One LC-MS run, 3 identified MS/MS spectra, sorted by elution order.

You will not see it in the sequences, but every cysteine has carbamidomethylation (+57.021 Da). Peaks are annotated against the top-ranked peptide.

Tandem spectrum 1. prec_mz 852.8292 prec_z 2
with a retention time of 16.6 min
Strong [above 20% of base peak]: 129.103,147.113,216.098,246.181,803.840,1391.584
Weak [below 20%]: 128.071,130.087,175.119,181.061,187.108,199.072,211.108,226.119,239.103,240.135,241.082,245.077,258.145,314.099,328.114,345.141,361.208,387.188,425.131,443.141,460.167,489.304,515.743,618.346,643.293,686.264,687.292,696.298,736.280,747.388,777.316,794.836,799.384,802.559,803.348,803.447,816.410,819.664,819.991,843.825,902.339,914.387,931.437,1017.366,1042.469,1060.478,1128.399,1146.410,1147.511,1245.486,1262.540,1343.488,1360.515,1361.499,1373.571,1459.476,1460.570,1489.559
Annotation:
| m/z | ion |
|---|---|
| 147.113 | y1 |
| 246.181 | y2 |
| 361.208 | y3 |
| 489.304 | y4 |
| 618.346 | y5 |
| 747.388 | y6 |
| 914.387 | y7 |
| 1245.486 | y10 |
| 1360.515 | y11 |
| 1489.559 | y12 |
| 216.098 | b2 |
| 345.141 | b3 |
| 460.167 | b4 |
| 1459.476 | b12 |
| 129.103 | y1-18 |
| 130.087 | y1-17 |
| 816.410 | y7-98 |
| 931.437 | y8-98 |
| 1060.478 | y9-98 |
| 1147.511 | y10-98 |
| 1262.540 | y11-98 |
| 1343.488 | y11-17 |
| 1391.584 | y12-98 |
| 696.298 | y12-98^2+ |
| 736.280 | y12-18^2+ |
| 199.072 | b2-17 |
| 328.114 | b3-17 |
| 443.141 | b4-17 |
| 1361.499 | b12-98 |
| 1460.570 | b13-98 |
| 803.840 | p-98^2+ |
| 843.825 | p-18^2+ |
| 240.135 | int EK-18 |
| 245.077 | int ED |
| 258.145 | int EK |
| 387.188 | int EEK |
Call: SQEDSEDS(+79.97)EEKDVK (confidence 99%)
Intensity explained: 72%
Protein: Nuclear ubiquitous casein and cyclin-dependent kinase substrate 1 (Nucks1, Q80XU3)
Order taken from the database: S1-Q2, S5-D7

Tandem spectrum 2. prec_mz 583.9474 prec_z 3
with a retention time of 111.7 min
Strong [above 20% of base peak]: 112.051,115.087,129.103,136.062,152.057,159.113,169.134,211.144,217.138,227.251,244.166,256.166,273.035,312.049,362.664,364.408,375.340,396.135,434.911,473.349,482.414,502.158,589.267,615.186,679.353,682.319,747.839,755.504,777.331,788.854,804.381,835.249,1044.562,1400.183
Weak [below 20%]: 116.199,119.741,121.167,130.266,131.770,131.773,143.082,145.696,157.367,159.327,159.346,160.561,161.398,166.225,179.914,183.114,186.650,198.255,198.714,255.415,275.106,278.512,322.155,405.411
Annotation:
| m/z | ion |
|---|---|
| 244.166 | y2 |
| 777.331 | y7 |
| 589.267 | y11^2+ |
| 682.319 | y13^2+ |
| 747.839 | y14^2+ |
| 804.381 | y15^2+ |
| 143.082 | b2 |
| 256.166 | b3 |
| 129.103 | y1-18 |
| 679.353 | y7-98 |
| 115.087 | a2 |
Call: AALMSVADTLGTAHS(+79.97)PK (confidence 85%); or none of these (confidence 15%)
Intensity explained: 27%
Protein: Probable E3 ubiquitin-protein ligase IRF2BPL (Irf2bpl, Q8K3X4)
Order taken from the database: S5-V6, A7-L10, G11-S15, P16-K17

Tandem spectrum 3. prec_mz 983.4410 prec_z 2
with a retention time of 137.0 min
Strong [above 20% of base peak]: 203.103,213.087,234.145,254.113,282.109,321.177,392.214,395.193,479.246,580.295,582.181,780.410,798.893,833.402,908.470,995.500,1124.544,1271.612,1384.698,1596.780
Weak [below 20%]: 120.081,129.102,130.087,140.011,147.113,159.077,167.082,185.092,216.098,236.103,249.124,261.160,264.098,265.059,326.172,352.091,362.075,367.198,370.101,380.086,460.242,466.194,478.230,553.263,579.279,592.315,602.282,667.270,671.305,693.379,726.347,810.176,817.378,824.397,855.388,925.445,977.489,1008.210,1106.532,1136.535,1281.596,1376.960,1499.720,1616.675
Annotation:
| m/z | ion |
|---|---|
| 147.113 | y1 |
| 234.145 | y2 |
| 321.177 | y3 |
| 392.214 | y4 |
| 479.246 | y5 |
| 580.295 | y6 |
| 693.379 | y7 |
| 780.410 | y8 |
| 908.470 | y9 |
| 995.500 | y10 |
| 1124.544 | y11 |
| 1271.612 | y12 |
| 1384.698 | y13 |
| 1499.720 | y14 |
| 1596.780 | y15 |
| 798.893 | y15^2+ |
| 203.103 | b2 |
| 370.101 | b3 |
| 582.181 | b5 |
| 129.102 | y1-18 |
| 130.087 | y1-17 |
| 977.489 | y10-18 |
| 1106.532 | y11-18 |
| 833.402 | y16-98^2+ |
| 185.092 | b2-18 |
| 352.091 | b3-18 |
| 159.077 | int SA |
| 213.087 | int PD |
| 216.098 | int SQ |
| 261.160 | int LF |
| 265.059 | int S(+79.97)P |
| 326.172 | int PDL |
| 362.075 | int S(+79.97)PD-18 |
| 380.086 | int S(+79.97)PD |
| 602.282 | int PDLFE |
| 120.081 | immonium F |
Call: TTS(+79.97)PDLFESQSLTSASSK (confidence 95%)
Intensity explained: 70%
Protein: Epsin-2 (Epn2, Q8CHU3)
Order taken from the database: none

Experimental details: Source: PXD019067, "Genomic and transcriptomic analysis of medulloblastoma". Sample: Mus musculus. Sample details: material: cerebellar neural progenitor cells (primary culture); extract: phosphopeptides. Cleaved with trypsin. The measurements were made on LTQ Orbitrap Elite.